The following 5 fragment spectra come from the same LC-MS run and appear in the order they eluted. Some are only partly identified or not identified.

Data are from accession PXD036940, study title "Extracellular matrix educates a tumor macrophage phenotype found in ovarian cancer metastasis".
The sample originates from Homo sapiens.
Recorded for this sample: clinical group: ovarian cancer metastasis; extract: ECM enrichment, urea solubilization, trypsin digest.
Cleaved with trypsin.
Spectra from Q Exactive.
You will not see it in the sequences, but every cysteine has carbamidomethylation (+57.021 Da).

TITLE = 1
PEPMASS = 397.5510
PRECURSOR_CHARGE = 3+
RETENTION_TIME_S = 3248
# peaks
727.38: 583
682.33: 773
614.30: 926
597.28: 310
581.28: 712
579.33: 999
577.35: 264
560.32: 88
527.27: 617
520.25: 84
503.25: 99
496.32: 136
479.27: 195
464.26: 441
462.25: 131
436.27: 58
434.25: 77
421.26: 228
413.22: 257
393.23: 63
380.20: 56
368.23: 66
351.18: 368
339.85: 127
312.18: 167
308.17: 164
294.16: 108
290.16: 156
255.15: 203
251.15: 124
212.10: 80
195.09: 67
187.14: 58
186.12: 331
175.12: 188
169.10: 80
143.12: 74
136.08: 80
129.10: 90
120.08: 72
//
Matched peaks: 129.10 [a1], 175.12 [y1], 195.09 [int. HG], 294.16 [b2], 308.17 [int. HGI], 312.18 [y2], 351.18 [b3], 413.22 [y3], 421.26 [int. HGIL], 436.27 [a4], 464.26 [b4], 527.27 [y4], 577.35 [b5], 597.28 [y5-NH3], 614.30 [y5], 727.38 [y6]
Top hit: [Carbamyl]-IHGILSNTHR - 85%
Precursor error: -0.4 ppm
Cleavages seen: 8 of 9

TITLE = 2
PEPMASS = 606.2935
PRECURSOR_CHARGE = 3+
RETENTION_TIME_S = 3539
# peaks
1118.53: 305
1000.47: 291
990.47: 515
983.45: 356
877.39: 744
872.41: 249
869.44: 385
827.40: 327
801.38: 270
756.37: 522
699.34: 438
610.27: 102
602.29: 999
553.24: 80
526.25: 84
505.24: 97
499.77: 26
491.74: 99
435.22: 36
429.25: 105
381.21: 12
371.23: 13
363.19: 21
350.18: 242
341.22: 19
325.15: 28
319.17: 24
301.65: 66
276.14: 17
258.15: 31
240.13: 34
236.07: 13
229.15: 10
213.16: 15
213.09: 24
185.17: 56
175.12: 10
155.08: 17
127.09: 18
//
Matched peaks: 127.09 [a2], 155.08 [b2], 175.12 [y1], 240.13 [a3], 301.65 [y6^2+], 319.17 [y3], 325.15 [b4], 350.18 [y7^2+], 381.21 [int. PP[Oxidation]GL], 505.24 [y5], 553.24 [b6], 602.29 [y6], 610.27 [b7], 699.34 [y7], 756.37 [y8], 827.40 [y9], 877.39 [b10], 990.47 [b11], 1118.53 [b13]
Top hit: GPP[Oxidation]GPMGPP[Oxidation]GLAGPPGESGR - 70%

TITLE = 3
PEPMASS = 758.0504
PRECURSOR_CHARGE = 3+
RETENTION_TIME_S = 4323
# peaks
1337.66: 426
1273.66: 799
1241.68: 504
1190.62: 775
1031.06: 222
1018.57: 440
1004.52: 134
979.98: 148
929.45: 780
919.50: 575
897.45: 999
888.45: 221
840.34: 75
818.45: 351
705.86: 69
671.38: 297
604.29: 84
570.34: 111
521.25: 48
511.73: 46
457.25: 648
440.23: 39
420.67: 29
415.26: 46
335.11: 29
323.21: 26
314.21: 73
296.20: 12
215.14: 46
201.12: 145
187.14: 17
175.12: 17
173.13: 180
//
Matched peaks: 173.13 [a2], 175.12 [y1], 187.14 [int. LT-CO], 201.12 [b2], 215.14 [int. LT], 296.20 [b3-H2O], 314.21 [b3], 415.26 [b4], 440.23 [y4-NH3], 457.25 [y4], 521.25 [int. PATNH], 570.34 [y5], 671.38 [y6], 818.45 [y7], 897.45 [y17-CH4SO^2+], 919.50 [y8], 929.45 [y17^2+], 979.98 [y18^2+], 1018.57 [y9], 1190.62 [y11], 1273.66 [y12-CH4SO], 1337.66 [y12]
Top hit: TVLTPATNHM[Oxidation]GN[Deamidated]VTFTIPANR - 70%; or TVLTP[Oxidation]ATNHMGN[Deamidated]VTFTIPANR - 25%

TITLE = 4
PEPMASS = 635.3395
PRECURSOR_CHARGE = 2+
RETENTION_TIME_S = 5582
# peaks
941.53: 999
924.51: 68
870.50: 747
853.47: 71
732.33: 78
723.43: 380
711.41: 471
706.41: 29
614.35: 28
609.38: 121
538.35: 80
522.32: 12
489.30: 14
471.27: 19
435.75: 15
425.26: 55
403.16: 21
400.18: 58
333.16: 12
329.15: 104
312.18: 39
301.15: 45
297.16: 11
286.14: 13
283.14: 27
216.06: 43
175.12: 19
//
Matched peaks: 175.12 [y1], 216.06 [b2], 301.15 [a3], 312.18 [y2], 329.15 [b3], 333.16 [int. AFN], 400.18 [b4], 425.26 [y3], 435.75 [y7^2+], 471.27 [y8^2+], 538.35 [y4], 609.38 [y5], 706.41 [y6-NH3], 723.43 [y6], 732.33 [b7], 853.47 [y7-NH3], 870.50 [y7], 924.51 [y8-NH3], 941.53 [y8]
Top hit: [Carbamyl]-DGLAFNALIHR - 85%
Precursor error: +1.5 ppm
Cleavages seen: 9 of 10

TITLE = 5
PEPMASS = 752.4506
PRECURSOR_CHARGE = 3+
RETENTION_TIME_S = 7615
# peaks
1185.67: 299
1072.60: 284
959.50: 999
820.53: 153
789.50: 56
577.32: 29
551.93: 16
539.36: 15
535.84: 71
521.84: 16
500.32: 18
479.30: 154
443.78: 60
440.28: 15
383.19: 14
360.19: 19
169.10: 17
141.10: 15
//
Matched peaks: 141.10 [a2], 169.10 [b2], 383.19 [int. PGLN[Deamidated]], 479.30 [b10^2+], 535.84 [b11^2+], 577.32 [y5], 820.53 [b9], 959.50 [y9], 1072.60 [y10], 1185.67 [y11]
Top hit: APLGGVILVHLIIPGLN[Deamidated]ETTVK - 85%
Precursor error: -0.0 ppm
Cleavages seen: 7 of 21